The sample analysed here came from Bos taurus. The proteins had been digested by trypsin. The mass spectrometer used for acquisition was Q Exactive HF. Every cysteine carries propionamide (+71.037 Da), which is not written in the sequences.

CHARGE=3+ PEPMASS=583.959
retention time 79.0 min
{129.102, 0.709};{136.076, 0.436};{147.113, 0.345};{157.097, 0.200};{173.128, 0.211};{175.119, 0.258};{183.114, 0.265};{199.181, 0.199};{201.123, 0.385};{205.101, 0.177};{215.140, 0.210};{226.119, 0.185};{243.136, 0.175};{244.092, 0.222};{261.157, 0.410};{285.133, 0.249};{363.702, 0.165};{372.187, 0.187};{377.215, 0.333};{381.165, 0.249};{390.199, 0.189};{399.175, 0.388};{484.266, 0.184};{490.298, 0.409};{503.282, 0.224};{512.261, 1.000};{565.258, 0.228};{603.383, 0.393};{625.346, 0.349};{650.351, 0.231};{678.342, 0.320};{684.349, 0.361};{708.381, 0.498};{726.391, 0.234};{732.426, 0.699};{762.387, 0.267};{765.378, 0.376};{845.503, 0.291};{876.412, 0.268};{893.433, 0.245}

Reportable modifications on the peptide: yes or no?
None.

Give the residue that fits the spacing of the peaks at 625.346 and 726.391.
The interval measures 101.045 and matches threonine (T), residue mass 101.048.

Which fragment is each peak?
147.11  y(1)+ +K
261.16  y(2)+ +N
390.20  y(3)+ +E
503.28  y(4)+ +L
650.35  y(5)+ +F
765.38  y(6)+ +D
893.43  y(7)+ +Q
285.13  b(2)+ +HF
399.18  b(3)+ +N
512.26  b(4)+ +L
625.35  b(5)+ +I
726.39  b(6)+ +T
363.70  b(6)++
129.10  y(1)-H2O+
372.19  y(3)-H2O+
243.14  y(4)-H2O++
876.41  y(7)-NH3+
381.17  b(3)-H2O+
708.38  b(6)-H2O+
484.27  a(4)+
215.14  int IT
244.09  int QD

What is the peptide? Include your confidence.
HFNLITMQDFLENK
Confidence: 99%
Alternatives: none

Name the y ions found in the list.
y1, y2, y3, y4, y5, y6 and y7.

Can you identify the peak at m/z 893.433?
The peak at m/z 893.433 is y(7)+: the last 7 residues (QDFLENK), charge 1+.

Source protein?
Uncharacterized protein (LOC515578, G3N069), residues 31 to 44.

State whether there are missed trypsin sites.
Missed cleavages: none.